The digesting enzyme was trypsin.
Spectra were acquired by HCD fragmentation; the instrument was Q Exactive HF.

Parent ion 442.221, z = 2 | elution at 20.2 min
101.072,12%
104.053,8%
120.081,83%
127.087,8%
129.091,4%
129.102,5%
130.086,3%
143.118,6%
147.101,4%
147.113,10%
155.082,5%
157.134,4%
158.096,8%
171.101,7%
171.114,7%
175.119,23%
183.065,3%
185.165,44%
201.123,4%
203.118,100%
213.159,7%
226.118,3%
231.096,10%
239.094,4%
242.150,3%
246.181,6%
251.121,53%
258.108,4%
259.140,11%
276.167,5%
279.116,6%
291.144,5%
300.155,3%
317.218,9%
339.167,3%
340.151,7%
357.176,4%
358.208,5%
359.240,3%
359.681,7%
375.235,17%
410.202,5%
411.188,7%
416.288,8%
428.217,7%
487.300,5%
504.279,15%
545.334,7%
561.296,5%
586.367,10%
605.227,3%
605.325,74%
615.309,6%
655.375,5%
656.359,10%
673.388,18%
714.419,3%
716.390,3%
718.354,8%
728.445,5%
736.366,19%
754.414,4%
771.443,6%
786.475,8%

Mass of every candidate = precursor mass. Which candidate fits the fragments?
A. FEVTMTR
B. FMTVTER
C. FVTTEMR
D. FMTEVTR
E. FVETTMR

Best fit: D
Matched b and y ions by option: 3 for A, 5 for B, 2 for C, 7 for D and 2 for E.

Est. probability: 0.99
Peak labels: 104.053 = M immonium | 120.081 = F immonium | 175.119 = y1 | 201.123 = int. VT | 231.096 = int. TE | 251.121 = a2 | 259.140 = y2-17 | 276.167 = y2 | 279.116 = b2 | 358.208 = y3-17 | 359.681 = y6-18(2+) | 375.235 = y3 | 504.279 = y4 | 605.325 = y5 | 718.354 = y6-18 | 736.366 = y6